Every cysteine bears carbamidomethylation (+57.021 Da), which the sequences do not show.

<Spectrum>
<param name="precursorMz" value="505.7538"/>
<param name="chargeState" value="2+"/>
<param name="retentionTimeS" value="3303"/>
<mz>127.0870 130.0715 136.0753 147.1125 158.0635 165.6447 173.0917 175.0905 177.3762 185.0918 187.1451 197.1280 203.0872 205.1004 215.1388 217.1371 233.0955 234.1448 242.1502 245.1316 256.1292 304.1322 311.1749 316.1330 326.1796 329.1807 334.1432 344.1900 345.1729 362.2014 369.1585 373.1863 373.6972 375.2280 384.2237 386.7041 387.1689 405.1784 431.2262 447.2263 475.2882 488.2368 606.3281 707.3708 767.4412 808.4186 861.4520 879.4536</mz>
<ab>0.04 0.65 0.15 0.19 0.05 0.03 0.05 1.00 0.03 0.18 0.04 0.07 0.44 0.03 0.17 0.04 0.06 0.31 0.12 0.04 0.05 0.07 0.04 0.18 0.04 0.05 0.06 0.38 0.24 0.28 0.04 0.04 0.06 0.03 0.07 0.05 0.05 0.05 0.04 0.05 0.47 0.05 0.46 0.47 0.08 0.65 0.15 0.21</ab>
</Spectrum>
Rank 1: MATTMIQSK - 99%
Chemical formula: C41H75N11O14S2 | Calculated monoisotopic mass: 1009.4936 Da | Error: -0.6 ppm | Share of listed intensity explained: 77% | Cleavages seen: 8 of 8 | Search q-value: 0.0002 | Protein: Inter-alpha-trypsin inhibitor heavy chain H2 (ITIH2, P19823) | Protein positions: 85-93
Explained peaks: y1 = 147.1125, internal-AT = 173.0917, a2 = 175.0905, b2 = 203.0872, internal-TM-CO = 205.1004, internal-MI-CO = 217.1371, internal-TM = 233.0955, y2 = 234.1448, internal-IQ = 242.1502, internal-MI = 245.1316, b3 = 304.1322, internal-TTM-H2O = 316.1330, internal-IQS = 329.1807, internal-TTM = 334.1432, y3-H2O = 344.1900, y3-NH3 = 345.1729, y3 = 362.2014, internal-MIQ = 373.1863, b4-H2O = 387.1689, b4 = 405.1784, y8-H2O 2+ = 431.2262, internal-TTMI = 447.2263, y4 = 475.2882, y5 = 606.3281, y6 = 707.3708, y7 = 808.4186, y8-H2O = 861.4520, y8 = 879.4536

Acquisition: Source species: Homo sapiens. The peptides result from digestion with trypsin. Note that the instrument was Q Exactive.